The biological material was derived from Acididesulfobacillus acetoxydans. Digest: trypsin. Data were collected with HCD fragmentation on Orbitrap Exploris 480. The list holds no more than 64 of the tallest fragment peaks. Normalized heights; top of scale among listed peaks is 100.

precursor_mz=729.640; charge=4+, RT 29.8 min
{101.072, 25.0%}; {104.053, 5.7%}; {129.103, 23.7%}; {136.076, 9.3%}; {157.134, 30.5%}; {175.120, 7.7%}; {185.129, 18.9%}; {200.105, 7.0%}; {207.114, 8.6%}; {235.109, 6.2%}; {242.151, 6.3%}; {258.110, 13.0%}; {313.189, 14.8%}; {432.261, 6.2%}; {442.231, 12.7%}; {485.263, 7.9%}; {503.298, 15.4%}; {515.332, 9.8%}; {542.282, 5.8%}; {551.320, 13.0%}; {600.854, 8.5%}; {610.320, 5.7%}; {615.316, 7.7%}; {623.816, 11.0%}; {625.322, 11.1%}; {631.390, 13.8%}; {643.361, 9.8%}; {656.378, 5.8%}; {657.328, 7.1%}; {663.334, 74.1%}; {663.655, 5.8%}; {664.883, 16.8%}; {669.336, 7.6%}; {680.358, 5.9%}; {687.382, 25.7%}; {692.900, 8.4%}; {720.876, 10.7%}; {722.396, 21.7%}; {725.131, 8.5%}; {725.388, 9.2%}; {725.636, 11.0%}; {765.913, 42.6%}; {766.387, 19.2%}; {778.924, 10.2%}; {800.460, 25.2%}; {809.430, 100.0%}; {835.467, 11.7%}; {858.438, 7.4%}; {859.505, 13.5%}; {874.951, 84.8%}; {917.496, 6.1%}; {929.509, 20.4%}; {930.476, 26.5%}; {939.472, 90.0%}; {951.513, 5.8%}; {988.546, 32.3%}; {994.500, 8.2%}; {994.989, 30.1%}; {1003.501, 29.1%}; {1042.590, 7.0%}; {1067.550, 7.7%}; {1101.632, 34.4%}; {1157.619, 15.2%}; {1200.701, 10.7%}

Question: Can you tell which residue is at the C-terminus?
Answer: Arginine, symbol R.

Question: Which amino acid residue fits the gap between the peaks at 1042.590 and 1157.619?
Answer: The difference is 115.029, which corresponds to aspartate (D), residue mass 115.027.

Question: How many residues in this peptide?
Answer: Its length is 26 residues.

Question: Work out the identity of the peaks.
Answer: 175.120: y1 +R, 515.332: y4 +LVQ, 687.382: y6 +GD, 800.460: y7 +L, 929.509: y8 +E, 1042.590: y9 +I, 1157.619: y10 +D, 643.361: y11++ +K, 692.900: y12++ +V, 778.924: y14++ +GD, 835.467: y15++ +I, 485.263: b9++, 542.282: b10++ +N, 623.816: b11++ +Y, 680.358: b12++ +I, 766.387: b14++ +GD, 625.322: b17+++ +VKD, 951.513: b9-H2O, 725.131: precursor-H2O++++, 725.388: precursor-NH3++++, 258.110: AGE internal, 101.072: imm. Q, 136.076: imm. Y, 725.636: precursor-NH3++++ iso1

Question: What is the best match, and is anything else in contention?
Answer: RVDKVNAGENYIGDVKDIELGDLVQR
Match probability: 99%
Other possibilities: nothing close

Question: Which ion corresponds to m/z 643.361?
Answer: m/z 643.361 is due to y11++, that is, the last 11 residues (KDIELGDLVQR), charge 2+.

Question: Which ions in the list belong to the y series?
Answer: y1, y4, y6, y7, y8, y9, y10, y11, y12, y14 and y15.

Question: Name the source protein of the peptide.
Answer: UDP-N-acetyl-D-glucosamine 6-dehydrogenase (DEACI_0263, A0A8S0XUQ6), residues 61 to 86.